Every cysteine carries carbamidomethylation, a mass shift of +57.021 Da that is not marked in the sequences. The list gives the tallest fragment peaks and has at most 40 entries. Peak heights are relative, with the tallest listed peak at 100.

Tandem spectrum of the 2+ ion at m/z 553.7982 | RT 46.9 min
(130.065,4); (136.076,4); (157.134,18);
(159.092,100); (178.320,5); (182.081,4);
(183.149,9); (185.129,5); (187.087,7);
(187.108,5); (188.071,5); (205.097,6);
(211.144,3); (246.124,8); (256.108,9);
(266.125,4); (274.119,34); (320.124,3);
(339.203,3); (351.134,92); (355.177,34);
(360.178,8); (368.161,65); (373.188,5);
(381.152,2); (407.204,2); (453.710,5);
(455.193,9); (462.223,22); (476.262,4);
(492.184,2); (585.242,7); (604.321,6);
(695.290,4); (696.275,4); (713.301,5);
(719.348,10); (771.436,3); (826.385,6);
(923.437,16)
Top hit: no confident match
Measured neutral mass: 1105.582 Da

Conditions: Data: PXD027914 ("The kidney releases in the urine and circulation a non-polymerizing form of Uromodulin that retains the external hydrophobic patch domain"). This sample is of Homo sapiens origin. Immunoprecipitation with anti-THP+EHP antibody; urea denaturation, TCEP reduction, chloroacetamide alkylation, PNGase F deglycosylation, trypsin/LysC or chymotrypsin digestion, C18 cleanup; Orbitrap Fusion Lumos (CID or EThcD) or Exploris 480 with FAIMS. Sample details: method: Orbitrap Fusion Lumos, chymotrypsin digest, EThcD. The proteins were cleaved with chymotrypsin. MS/MS fragmentation: HCD.